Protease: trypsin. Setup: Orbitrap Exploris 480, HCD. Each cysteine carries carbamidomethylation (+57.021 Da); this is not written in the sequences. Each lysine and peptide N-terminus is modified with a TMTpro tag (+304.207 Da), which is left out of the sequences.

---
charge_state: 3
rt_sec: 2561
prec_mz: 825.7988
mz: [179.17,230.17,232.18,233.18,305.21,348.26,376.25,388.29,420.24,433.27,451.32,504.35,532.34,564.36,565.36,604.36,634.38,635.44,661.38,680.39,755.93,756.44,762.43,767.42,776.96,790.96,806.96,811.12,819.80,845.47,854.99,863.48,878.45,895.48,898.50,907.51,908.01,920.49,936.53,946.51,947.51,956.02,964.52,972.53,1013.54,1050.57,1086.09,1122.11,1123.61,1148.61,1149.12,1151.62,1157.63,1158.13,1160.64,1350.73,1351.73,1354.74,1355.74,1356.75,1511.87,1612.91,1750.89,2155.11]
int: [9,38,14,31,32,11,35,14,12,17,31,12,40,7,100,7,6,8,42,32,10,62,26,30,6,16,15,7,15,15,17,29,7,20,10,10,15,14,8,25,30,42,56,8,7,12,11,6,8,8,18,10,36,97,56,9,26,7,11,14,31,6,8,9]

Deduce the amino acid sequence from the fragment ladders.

The precursor at m/z 825.7988, charge 3+, has a neutral mass of 2474.375 Da.

y series, C-terminal residue first, counted from water plus a proton (19.018):
y1 451.32: +432.30 = K(+304.21)
y2 565.36: +114.04 = N
y3 680.39: +115.03 = perhaps D
y4 767.42: +87.03 = S
y5 895.48: +128.06 = Q
y 1511.87: +616.39 = an open gap
y 1612.91: +101.04 = T
Subtract the last y ion from the whole peptide (MH+): 862.47 = an open gap

b ladder, starting at 1.007 for a proton, read from the N-terminus:
b1 376.25: +375.24 = A with the terminal +304.21
b2 433.27: +57.02 = G
b3 532.34: +99.07 = V
b4 661.38: +129.04 = E
b5 762.43: +101.05 = T
b6 863.48: +101.05 = T
b7 964.52: +101.04 = T
b9 1148.61: +184.09 = a gap that fits P + S (order open)

The complement of y 895.48 lies 432.30 from b 1148.61: K(+304.21)

Putting the steps together: AGVETTT[184.09]KQS[115.03]NK. This is not a full sequence.

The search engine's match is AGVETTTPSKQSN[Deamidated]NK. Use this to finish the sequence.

PS weighs 184.085, for the gap of 184.09.
N[Deamidated] weighs 115.027, for the gap of 115.03.
The peptide's calculated mass is 2474.380 Da.

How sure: 99%
Ion assignments: 305.21 = whole tag, 348.26 = a(1), 376.25 = b(1), 433.27 = b(2), 451.32 = y(1), 504.35 = a(3), 532.34 = b(3), 565.36 = y(2), 661.38 = b(4), 680.39 = y(3), 756.44 = y(8)++, 762.43 = b(5), 767.42 = y(4), 790.96 = b(10)++, 806.96 = y(9)++, 819.80 = precursor-H2O+++, 845.47 = b(6)-H2O, 854.99 = b(11)++, 863.48 = b(6), 878.45 = y(5)-NH3, 895.48 = y(5), 898.50 = b(12)++, 908.01 = y(11)++, 936.53 = a(7), 946.51 = b(7)-H2O, 947.51 = b(13)-NH3++, 956.02 = b(13)++, 964.52 = b(7), 972.53 = y(12)++, 1050.57 = y(14)++, 1148.61 = b(9), 1511.87 = y(8), 1612.91 = y(9)